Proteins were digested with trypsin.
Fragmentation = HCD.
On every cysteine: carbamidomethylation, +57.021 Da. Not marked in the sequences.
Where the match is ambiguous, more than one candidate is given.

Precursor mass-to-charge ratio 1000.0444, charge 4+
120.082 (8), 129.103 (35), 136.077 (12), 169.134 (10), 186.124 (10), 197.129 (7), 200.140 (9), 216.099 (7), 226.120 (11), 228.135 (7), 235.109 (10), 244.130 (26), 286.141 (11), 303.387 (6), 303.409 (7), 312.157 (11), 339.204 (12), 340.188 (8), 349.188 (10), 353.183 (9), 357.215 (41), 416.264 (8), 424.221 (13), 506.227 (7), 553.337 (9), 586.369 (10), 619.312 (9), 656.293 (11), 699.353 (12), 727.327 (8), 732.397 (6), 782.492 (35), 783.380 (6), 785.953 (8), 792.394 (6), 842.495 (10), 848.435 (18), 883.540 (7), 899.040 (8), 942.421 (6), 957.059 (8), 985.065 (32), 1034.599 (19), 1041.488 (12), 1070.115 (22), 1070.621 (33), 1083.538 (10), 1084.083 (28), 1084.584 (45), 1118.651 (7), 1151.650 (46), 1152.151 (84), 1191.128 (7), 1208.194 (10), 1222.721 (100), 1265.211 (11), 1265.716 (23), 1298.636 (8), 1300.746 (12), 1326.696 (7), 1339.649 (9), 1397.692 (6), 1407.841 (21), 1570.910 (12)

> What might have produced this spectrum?
DKIPVDSQEATNVANIYAVGDIIYGKPELTPVAVLAGR, 99%

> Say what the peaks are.
- Y immonium, 136.08
- int. PV-CO, 169.13
- int. GK, 186.12
- int. PV, 197.13
- int. NI-CO, 200.14
- int. SQ, 216.10
- b2-H2O, 226.12
- int. NI, 228.14
- int. YA, 235.11
- b2, 244.13
- int. GDI, 286.14
- int. PVD, 312.16
- b3-H2O, 339.20
- b3-NH3, 340.19
- int. YGK, 349.19
- b3, 357.22
- y4, 416.26
- b5, 553.34
- y6, 586.37
- int. PVDSQE, 656.29
- b13(2+), 699.35
- y8, 782.49
- b15-NH3(2+), 783.38
- y15(2+), 785.95
- y16(2+), 842.50
- b16(2+), 848.44
- y9, 883.54
- y17(2+), 899.04
- y19(2+), 985.07
- y20(2+), 1034.60
- y21(2+), 1070.12
- y21(2+) isotope, 1070.62
- b10, 1083.54
- y22(2+), 1151.65
- y22(2+) isotope, 1152.15
- y23(2+), 1208.19
- y12, 1222.72
- y24(2+), 1265.21
- y24(2+) isotope, 1265.72
- b12, 1298.64
- b13, 1397.69
- y14, 1407.84
- y15, 1570.91

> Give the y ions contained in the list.
y4, y6, y8, y9, y12, y14, y15, y16, y17, y19, y20, y21, y22, y23 and y24.